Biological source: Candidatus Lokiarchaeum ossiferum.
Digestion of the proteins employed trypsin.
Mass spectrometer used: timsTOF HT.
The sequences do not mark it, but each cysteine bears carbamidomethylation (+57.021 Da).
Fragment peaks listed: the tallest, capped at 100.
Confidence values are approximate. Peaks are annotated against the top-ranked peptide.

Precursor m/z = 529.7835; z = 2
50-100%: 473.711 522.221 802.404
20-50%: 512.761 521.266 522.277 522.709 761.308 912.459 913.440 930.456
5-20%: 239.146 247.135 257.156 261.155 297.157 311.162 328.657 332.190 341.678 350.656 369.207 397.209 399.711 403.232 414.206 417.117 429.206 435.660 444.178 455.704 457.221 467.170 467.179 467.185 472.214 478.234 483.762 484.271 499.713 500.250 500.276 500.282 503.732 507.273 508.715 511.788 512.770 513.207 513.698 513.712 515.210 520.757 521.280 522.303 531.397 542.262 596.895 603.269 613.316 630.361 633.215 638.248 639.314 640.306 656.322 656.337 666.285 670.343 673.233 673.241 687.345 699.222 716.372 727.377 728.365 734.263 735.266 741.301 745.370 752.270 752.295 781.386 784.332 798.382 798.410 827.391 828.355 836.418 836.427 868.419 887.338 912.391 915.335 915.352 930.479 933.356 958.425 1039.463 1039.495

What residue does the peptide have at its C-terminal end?
K (lysine).

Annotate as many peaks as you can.
y(2) 261.155, y(3) 332.190, y(4) 403.232, y(6) 630.361, y(7) 745.370, y(8) 802.404, y(9) 930.456, b(2) 257.156, b(4) 429.206, b(6) 656.337, b(7) 727.377, b(8) 798.410, b(8) 2+ 399.711, b(9) 912.459, y(5)-NH3 500.250, y(7)-NH3 728.365, y(9)-NH3 913.440, y(9)-NH3 2+ 457.221, b(2)-H2O 239.146, b(3)-NH3 297.157, b(6)-NH3 639.314, b(8)-NH3 781.386, p-NH3 2+ 521.266

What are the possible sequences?
KQGDLNAANK
Reliability: near certain, 99%
Other possibilities: none found

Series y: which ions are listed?
y2, y3, y4, y6, y7, y8 and y9.

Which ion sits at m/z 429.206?
At m/z 429.206 the ion is b(4), which denotes the first 4 residues (KQGD), charge 1+.

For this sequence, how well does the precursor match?
The m/z calculates to 529.7831, so the error is +0.8 ppm.